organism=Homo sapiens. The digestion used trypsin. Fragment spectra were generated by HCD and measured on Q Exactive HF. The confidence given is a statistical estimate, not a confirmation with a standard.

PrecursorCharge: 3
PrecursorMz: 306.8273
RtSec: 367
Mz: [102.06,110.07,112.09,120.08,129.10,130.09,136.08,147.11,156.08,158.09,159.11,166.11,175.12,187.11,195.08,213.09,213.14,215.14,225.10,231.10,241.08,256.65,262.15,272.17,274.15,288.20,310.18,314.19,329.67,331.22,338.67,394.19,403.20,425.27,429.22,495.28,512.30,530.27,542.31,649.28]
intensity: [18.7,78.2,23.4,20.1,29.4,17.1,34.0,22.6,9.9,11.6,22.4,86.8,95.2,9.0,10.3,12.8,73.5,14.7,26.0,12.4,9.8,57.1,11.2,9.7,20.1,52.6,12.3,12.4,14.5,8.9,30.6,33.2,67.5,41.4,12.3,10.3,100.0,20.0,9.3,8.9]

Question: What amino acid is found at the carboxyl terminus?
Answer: Arginine, written R.

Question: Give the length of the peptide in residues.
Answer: Residue count: 7.

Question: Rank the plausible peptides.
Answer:
1) LEETDRR 0.99

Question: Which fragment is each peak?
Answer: [(102.06, "imm. E"), (112.09, "imm. R-NH3"), (158.09, "y_1-NH3"), (166.11, "y_2 2+"), (175.12, "y_1"), (215.14, "a_2"), (274.15, "y_4 2+"), (314.19, "y_2-NH3"), (329.67, "y_5-H2O 2+"), (331.22, "y_2"), (338.67, "y_5 2+"), (394.19, "y_6-H2O 2+"), (403.20, "y_6 2+"), (429.22, "y_3-NH3"), (530.27, "y_4-NH3")]

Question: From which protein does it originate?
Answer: Glutamine--tRNA ligase (QARS1, P47897), residues 196 to 202.

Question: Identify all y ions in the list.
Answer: y1, y2, y4, y5 and y6.

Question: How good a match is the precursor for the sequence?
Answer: m/z calculated: 306.8262. Resulting error: +3.7 ppm.